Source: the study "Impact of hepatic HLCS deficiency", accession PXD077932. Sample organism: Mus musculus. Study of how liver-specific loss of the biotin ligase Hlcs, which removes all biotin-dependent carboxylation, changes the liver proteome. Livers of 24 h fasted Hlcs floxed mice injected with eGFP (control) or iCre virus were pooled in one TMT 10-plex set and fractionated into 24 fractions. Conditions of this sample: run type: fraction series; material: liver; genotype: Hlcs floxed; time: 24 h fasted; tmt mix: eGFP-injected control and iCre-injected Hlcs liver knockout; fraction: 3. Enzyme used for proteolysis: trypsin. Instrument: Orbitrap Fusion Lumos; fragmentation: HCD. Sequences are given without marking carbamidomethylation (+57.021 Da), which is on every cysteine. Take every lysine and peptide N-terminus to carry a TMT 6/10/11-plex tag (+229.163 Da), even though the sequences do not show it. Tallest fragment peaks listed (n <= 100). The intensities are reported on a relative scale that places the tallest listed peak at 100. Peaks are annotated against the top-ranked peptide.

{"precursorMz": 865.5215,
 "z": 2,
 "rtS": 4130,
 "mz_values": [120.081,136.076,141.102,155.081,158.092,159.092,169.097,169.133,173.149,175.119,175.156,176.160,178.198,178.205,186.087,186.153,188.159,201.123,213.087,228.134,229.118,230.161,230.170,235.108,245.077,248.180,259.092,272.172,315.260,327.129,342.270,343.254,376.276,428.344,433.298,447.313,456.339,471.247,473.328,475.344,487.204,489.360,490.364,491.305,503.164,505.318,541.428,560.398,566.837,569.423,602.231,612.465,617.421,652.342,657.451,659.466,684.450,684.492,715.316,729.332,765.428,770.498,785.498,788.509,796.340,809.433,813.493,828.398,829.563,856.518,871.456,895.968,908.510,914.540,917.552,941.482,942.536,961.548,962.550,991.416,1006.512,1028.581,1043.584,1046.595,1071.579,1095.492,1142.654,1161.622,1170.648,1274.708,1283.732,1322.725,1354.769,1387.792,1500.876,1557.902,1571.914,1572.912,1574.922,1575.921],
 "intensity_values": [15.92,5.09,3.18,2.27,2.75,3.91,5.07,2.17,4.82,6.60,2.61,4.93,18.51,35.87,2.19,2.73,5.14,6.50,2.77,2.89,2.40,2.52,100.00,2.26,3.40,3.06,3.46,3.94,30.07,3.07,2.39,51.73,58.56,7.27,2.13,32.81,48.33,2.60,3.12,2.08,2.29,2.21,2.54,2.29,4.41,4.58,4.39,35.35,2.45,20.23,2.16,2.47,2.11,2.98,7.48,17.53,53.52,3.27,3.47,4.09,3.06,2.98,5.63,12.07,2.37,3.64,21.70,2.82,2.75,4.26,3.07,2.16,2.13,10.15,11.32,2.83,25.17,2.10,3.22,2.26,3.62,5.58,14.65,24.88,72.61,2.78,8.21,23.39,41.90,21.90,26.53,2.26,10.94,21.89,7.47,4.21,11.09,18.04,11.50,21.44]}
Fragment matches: 201.123: internal LD-CO | 229.118: internal LD | 230.170: tag ion | 245.077: internal DE | 259.092: internal EE | 315.260: a1 | 343.254: b1 | 376.276: y1 | 428.344: a2 | 447.313: y2 | 456.339: b2 | 471.247: internal LLDE | 487.204: internal LDEE | 503.164: internal DEEE | 541.428: a3 | 560.398: y3 | 569.423: b3 | 659.466: y4 | 684.450: b4 | 770.498: y5-H2O | 785.498: a5 | 788.509: y5 | 813.493: b5 | 856.518: parent-H2O++ | 914.540: a6 | 917.552: y6 | 942.536: b6 | 1028.581: y7-H2O | 1043.584: a7 | 1046.595: y7 | 1071.579: b7 | 1142.654: a8 | 1161.622: y8 | 1170.648: b8 | 1274.708: y9 | 1283.732: b9 | 1354.769: b10 | 1387.792: y10
Call: LLLDEEEVLAK
Confidence: 99%
Chemical formula: C73[13C]8H138N14[15N]2O24
Bond coverage: 10 of 10
Species: Mus musculus
Residues the ladder does not order: none